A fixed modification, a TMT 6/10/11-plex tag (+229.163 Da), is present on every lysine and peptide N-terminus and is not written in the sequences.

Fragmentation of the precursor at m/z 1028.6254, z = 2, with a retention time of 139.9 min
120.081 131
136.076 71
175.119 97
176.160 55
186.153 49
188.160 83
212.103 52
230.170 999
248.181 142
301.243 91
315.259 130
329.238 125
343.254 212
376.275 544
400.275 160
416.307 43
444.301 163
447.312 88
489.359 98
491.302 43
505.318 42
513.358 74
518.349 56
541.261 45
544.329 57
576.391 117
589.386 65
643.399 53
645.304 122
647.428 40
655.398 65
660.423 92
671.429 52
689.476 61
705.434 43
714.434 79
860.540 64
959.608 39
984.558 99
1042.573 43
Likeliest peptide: LTPNITDIVSIAAAAK
Match confidence: 99%
PTMs: only the fixed ones | Chemical formula: C87[13C]8H164N20[15N]2O27 | Monoisotopic mass: 2055.2345 Da | Share of listed intensity explained: 60% | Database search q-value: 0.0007 | Species: Drosophila melanogaster | Stretches of unproven order: P3-N4, I5-D7, S10-I11
Marked peaks: y1 376.275 | y2 447.312 | y3 518.349 | y4 589.386 | y5 660.423 | y7 860.540 | y8 959.608 | b1 343.254 | b2 444.301 | b4 655.398 | b7 984.558 | y5-NH3 643.399 | a1 315.259 | a2 416.307 | a3 513.358 | int PNITD 541.261 | cleaved tag 230.170

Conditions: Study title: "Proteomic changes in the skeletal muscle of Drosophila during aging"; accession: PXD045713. Organism: Drosophila melanogaster. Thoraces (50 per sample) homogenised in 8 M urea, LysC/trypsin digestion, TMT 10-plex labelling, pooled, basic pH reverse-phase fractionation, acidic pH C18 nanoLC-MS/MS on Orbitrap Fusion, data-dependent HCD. Recorded for this sample: run type: fraction series; strain: w1118; material: thorax (skeletal muscle), male; mixed conditions: age 1 week and 8 weeks; fraction: 15. Proteins were cut into peptides with trypsin. The fragmentation method was HCD, and the measurements were made on Orbitrap Fusion.